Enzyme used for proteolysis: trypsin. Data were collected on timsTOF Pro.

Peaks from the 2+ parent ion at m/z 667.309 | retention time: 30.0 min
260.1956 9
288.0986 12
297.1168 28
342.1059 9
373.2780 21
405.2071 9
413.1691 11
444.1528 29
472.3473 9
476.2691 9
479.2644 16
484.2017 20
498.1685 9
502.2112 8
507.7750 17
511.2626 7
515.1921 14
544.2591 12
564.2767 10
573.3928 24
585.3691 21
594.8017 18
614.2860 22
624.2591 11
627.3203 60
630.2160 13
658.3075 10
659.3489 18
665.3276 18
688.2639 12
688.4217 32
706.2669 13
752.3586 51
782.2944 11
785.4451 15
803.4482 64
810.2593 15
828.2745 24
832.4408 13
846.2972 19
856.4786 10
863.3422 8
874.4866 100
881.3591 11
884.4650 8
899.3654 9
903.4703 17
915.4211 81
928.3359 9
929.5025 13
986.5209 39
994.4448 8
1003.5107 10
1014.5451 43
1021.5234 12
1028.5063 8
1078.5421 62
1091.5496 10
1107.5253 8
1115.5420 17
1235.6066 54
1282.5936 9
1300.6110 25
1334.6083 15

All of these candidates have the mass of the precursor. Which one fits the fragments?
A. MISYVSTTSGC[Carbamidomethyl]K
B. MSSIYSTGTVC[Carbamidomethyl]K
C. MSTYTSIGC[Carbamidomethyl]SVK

B fits best. Matched b and y ion counts: 0 for A, 6 for B and 1 for C.

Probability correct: 99%
Labelled peaks: 288.10 is b3-H2O; 564.28 is y5; 658.31 is prec-H2O(2+); 665.33 is y6; 752.36 is y7; 915.42 is y8; 1028.51 is y9; 1115.54 is y10